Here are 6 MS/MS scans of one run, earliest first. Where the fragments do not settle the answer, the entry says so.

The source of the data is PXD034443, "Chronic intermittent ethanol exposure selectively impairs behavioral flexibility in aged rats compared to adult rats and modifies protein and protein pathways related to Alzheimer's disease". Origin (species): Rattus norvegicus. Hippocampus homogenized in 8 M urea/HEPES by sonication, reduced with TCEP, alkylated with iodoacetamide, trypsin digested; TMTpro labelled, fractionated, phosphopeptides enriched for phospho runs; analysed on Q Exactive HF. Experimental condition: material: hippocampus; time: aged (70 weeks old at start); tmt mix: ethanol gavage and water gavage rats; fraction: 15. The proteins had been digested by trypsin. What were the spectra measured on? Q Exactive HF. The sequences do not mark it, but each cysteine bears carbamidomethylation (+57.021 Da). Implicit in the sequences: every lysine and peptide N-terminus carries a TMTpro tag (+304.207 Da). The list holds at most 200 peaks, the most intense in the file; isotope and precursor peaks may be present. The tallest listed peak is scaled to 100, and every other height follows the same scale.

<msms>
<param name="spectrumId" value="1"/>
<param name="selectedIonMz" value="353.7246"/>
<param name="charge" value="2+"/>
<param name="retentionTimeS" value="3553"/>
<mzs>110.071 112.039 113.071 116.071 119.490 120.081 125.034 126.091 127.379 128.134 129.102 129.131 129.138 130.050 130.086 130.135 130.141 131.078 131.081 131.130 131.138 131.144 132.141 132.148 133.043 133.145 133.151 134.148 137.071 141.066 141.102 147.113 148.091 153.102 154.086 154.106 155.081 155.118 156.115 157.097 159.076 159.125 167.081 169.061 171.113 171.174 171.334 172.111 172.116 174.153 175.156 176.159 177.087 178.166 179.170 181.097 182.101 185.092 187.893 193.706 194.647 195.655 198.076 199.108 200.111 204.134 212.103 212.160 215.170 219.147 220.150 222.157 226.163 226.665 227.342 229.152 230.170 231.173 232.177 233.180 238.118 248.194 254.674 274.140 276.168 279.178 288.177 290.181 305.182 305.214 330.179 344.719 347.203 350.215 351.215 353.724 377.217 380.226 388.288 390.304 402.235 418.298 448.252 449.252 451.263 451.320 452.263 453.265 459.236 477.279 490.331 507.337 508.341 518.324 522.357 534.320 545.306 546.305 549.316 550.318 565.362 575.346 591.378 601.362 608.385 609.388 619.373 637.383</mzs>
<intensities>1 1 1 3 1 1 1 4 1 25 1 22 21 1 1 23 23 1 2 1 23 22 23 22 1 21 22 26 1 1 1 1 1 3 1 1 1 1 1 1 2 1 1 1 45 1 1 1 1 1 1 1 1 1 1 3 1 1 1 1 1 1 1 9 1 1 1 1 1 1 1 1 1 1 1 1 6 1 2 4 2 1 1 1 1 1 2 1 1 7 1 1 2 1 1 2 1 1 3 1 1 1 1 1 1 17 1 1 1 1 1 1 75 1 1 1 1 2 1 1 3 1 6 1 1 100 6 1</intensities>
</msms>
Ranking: no reliable match

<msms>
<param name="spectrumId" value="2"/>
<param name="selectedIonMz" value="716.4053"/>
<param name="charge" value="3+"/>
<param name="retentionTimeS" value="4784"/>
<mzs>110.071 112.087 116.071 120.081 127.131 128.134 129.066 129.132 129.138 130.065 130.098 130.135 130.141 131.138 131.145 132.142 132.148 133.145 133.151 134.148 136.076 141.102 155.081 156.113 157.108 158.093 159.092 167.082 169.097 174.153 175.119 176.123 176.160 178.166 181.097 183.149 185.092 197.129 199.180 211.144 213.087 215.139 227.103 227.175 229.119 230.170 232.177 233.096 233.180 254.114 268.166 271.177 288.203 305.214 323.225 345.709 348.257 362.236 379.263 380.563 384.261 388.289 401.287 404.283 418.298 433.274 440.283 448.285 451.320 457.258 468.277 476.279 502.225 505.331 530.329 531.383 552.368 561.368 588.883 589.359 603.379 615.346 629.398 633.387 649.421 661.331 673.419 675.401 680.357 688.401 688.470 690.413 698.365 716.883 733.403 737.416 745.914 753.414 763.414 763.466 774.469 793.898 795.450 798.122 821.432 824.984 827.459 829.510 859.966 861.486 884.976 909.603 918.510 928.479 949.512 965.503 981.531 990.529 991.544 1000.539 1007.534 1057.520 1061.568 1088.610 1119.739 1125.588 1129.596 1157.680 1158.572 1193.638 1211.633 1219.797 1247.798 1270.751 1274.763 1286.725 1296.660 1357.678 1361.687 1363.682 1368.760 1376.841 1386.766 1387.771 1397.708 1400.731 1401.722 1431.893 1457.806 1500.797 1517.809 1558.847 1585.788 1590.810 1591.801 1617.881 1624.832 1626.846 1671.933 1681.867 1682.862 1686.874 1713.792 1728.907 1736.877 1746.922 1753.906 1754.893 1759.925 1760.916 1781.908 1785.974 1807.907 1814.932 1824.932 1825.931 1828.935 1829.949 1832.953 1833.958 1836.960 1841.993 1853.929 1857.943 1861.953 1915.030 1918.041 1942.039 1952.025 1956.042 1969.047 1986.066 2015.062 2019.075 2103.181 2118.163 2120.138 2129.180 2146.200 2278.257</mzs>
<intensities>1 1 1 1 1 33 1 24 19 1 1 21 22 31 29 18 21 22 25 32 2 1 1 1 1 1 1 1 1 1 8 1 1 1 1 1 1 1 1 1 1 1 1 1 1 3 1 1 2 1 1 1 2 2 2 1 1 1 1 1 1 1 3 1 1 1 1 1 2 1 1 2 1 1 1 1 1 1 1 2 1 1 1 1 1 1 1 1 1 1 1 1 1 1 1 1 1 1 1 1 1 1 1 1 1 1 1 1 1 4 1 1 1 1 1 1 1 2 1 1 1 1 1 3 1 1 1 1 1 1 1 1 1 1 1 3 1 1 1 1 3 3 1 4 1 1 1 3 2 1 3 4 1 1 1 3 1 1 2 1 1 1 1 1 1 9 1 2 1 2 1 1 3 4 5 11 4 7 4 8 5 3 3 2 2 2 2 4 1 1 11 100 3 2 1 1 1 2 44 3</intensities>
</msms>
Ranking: none found

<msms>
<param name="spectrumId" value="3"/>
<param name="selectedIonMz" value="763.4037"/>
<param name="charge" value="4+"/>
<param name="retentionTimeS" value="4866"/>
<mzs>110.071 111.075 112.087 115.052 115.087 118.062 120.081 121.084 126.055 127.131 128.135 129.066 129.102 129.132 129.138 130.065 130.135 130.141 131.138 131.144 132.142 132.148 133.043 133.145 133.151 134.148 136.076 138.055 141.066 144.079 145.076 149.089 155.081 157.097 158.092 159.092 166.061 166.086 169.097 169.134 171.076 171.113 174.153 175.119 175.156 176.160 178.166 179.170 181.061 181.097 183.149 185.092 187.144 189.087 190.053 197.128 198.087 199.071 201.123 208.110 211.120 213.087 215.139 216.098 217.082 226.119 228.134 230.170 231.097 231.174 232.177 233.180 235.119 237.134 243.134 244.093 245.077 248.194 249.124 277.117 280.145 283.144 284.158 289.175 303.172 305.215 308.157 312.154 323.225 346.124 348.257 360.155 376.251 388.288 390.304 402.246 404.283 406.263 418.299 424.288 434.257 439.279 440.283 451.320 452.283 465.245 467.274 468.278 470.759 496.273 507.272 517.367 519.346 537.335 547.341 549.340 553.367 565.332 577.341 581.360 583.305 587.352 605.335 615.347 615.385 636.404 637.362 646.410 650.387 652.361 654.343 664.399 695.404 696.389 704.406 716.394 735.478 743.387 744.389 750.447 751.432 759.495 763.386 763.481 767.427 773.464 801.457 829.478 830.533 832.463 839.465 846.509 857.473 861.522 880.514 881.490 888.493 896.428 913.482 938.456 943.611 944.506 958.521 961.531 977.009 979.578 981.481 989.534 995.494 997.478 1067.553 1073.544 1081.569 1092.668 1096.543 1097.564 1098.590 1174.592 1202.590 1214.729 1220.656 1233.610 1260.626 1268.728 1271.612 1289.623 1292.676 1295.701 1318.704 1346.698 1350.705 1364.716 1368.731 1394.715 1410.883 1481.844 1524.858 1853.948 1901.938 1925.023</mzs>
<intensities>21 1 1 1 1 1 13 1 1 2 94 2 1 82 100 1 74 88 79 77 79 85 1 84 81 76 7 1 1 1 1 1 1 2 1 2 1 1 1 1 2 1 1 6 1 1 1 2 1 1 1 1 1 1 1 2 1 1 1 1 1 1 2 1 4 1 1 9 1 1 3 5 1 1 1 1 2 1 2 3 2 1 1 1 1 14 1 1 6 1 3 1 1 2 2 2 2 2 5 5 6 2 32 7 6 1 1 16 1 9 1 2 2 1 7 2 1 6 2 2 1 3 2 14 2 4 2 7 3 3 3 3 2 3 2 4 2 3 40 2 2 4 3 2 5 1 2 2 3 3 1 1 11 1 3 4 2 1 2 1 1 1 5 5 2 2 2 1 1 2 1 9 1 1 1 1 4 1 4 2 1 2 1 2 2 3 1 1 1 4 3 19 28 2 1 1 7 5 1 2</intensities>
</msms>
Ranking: unknown

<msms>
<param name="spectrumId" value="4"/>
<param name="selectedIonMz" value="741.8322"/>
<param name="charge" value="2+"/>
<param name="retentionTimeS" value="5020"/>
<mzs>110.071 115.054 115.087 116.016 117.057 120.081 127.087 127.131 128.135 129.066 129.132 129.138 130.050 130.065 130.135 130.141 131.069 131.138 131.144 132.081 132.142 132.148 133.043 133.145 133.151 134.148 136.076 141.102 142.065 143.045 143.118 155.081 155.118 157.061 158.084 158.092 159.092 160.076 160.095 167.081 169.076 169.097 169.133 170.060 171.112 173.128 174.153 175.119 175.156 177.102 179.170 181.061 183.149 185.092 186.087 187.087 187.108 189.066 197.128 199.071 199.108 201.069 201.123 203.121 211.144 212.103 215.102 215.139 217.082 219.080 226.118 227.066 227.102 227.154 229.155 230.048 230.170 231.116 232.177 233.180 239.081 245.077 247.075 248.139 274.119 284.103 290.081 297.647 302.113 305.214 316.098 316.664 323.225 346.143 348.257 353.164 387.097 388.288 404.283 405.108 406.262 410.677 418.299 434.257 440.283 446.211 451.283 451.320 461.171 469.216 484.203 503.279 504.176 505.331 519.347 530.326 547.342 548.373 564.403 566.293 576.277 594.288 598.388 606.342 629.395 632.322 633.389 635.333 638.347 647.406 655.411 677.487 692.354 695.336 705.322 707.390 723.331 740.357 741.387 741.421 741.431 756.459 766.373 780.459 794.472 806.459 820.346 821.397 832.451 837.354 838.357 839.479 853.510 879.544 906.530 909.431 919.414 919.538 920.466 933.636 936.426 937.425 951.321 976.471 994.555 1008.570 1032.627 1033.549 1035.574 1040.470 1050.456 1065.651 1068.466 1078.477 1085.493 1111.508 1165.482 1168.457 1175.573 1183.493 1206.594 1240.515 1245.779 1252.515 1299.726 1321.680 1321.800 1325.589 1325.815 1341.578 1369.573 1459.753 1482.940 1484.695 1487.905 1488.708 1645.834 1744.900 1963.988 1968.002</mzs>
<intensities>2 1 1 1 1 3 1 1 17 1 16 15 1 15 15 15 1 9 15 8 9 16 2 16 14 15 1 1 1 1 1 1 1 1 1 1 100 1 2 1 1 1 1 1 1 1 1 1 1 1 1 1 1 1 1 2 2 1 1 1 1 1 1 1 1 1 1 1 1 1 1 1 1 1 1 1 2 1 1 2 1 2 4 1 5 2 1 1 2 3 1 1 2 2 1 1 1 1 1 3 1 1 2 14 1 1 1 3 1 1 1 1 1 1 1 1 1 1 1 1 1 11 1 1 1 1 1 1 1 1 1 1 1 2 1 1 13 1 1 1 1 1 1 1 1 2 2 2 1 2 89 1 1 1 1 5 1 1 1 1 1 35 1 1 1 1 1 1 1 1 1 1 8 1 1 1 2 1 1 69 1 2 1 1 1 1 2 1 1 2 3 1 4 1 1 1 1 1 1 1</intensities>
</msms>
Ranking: none found

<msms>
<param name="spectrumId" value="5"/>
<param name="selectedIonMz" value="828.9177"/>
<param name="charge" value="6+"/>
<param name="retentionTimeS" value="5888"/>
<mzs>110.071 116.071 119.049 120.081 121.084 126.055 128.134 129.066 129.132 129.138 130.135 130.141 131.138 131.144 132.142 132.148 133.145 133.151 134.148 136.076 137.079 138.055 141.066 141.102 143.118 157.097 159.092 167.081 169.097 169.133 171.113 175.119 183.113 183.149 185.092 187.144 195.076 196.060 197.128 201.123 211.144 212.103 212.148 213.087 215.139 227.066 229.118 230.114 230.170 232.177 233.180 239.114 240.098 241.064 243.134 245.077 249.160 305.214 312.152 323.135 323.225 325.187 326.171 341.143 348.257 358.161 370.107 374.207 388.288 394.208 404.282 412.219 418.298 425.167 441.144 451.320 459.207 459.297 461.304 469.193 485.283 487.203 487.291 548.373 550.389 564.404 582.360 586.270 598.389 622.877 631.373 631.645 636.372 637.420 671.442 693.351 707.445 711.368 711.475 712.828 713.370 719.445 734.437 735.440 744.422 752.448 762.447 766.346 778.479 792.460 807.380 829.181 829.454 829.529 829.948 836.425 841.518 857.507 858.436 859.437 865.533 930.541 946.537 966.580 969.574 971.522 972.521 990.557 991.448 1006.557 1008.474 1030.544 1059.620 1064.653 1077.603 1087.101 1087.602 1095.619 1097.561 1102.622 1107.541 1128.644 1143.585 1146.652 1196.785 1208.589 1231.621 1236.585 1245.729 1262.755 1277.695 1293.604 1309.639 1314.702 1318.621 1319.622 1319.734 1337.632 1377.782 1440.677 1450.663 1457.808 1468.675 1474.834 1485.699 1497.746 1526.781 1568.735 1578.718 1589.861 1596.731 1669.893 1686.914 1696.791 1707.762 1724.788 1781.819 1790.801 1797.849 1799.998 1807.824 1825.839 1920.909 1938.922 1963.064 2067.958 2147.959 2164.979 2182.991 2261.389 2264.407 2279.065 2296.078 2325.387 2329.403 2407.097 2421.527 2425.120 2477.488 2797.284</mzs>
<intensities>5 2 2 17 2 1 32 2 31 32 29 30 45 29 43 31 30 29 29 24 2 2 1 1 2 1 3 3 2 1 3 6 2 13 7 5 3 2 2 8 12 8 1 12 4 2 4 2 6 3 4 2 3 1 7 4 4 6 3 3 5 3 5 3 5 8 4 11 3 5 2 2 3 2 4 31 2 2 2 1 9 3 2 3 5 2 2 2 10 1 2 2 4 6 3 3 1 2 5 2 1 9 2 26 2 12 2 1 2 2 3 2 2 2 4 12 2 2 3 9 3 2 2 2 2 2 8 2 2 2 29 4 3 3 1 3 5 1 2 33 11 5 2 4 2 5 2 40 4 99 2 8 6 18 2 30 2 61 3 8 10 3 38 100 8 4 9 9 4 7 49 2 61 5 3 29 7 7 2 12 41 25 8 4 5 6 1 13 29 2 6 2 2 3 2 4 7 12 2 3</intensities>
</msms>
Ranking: unassigned

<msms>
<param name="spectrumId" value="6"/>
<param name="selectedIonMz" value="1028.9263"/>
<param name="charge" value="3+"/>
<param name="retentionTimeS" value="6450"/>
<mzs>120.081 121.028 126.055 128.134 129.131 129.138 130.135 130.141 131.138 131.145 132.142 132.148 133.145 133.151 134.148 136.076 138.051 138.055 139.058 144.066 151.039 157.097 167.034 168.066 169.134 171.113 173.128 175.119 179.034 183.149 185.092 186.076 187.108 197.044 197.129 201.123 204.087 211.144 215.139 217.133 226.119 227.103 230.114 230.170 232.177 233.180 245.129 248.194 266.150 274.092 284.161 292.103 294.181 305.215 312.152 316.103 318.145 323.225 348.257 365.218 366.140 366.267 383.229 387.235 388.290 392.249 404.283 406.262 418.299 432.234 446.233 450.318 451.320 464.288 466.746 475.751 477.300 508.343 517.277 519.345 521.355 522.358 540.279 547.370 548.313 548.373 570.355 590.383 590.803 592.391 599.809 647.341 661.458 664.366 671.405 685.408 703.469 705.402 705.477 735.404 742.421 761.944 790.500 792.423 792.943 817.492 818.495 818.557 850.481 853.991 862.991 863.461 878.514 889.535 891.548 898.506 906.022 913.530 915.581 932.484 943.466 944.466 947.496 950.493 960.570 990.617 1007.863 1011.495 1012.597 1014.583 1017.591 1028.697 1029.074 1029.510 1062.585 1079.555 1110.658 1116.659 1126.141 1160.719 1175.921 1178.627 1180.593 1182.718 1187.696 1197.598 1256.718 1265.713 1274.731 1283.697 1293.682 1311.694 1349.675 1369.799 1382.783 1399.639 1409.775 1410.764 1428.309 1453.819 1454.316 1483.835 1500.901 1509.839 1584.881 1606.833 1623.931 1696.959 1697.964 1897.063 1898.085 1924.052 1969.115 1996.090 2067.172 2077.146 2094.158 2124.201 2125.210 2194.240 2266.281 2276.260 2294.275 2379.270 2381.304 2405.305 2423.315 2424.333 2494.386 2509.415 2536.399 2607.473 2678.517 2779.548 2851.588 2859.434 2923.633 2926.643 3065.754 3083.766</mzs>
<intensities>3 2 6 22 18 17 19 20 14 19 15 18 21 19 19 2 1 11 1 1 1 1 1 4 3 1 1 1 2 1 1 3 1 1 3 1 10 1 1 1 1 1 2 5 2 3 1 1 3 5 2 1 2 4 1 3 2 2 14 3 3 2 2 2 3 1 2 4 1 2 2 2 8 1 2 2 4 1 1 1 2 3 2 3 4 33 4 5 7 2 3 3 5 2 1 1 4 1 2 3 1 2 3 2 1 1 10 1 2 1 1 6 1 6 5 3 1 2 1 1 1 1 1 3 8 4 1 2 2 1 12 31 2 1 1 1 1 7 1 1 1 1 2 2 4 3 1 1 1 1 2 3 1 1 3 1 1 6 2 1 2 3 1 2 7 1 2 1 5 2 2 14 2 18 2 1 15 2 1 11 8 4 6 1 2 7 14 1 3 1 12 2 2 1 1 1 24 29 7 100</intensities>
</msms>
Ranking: none found